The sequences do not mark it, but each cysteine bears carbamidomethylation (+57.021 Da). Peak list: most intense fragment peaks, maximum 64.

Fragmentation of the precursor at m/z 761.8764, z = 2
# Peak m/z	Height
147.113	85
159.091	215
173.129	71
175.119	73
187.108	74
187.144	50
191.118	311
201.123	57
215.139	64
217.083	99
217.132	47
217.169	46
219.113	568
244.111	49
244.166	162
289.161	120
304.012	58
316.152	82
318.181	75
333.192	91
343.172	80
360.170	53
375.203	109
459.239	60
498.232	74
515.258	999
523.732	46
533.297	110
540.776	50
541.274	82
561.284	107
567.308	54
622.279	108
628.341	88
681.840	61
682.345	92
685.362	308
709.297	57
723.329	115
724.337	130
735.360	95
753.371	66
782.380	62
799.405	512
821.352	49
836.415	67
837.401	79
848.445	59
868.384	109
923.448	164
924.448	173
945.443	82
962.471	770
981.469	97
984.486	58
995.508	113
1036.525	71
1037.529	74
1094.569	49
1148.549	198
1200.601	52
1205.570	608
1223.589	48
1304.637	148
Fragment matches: 175.119 is y1 | 289.161 is y2 | 515.258 is y4 | 628.341 is y5 | 685.362 is y6 | 799.405 is y7 | 962.471 is y8 | 1148.549 is y9 | 1205.570 is y10 | 1304.637 is y11 | 219.113 is b2 | 318.181 is b3 | 375.203 is b4 | 561.284 is b5 | 498.232 is y4-NH3 | 782.380 is y7-NH3 | 945.443 is y8-NH3 | 191.118 is a2 | 159.091 is imm(W)
Peptide: AFVGWYNGLPENR
P(correct): 0.99
Also possible: none in contention
PTMs: none | Elemental formula: C71H99N19O19 | Theoretical neutral mass: 1521.7365 Da | Matched intensity: 60% | Bond coverage: 10 of 12 | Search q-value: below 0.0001 | Protein match: NADPH:adrenodoxin oxidoreductase, mitochondrial (FDXR, P08165) | Taxon: Bos taurus | Observed mass: 1521.738 Da | Residues whose order the peaks leave open: A1-F2, P10-E11

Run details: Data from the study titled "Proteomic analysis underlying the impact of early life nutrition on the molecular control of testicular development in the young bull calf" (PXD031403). The sample originates from Bos taurus. Conditions of this sample: material: testes parenchyma. Digested with trypsin. The instrument was Q Exactive, and the fragmentation method was HCD.